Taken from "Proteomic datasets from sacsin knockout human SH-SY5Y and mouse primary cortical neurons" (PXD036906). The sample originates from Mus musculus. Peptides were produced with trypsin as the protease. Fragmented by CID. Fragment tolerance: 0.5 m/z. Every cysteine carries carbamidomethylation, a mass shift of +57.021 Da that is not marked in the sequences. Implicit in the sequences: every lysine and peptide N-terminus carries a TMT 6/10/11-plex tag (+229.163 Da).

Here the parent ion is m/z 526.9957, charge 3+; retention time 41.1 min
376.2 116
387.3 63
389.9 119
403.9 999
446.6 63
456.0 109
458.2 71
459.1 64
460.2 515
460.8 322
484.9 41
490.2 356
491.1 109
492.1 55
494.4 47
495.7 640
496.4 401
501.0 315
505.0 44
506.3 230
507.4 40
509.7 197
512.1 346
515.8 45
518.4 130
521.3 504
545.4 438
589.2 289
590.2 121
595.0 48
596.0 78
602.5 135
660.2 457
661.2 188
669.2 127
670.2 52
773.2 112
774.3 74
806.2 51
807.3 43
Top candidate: QTPLHIAVNK - very strong
Modifications: only the fixed ones
Formula: C66[13C]8H125N17[15N]2O18
Theoretical neutral mass: 1577.9659 Da
Error: -0.4 ppm
Explained intensity: 64%
Taxon: Mus musculus
Measured neutral mass: 1577.965 Da
Order not shown by the fragments: Q1-P3
Ions assigned:
y1 +K: 376.2
y2 +N: 490.2
y3 +V: 589.2
y4 +A: 660.2
y5 +I: 773.2
y5²⁺: 387.3
y6²⁺ +H: 456.0
y7²⁺ +L: 512.1
b4: 669.2
b5 +H: 806.2
b5²⁺: 403.9
b6²⁺ +I: 460.2
b7²⁺ +A: 495.7
b8²⁺ +V: 545.4
b9²⁺ or y9-H2O²⁺: 602.5
y2 M+1: 491.1
y3 M+1: 590.2
y4 M+1: 661.2
b4 M+1: 670.2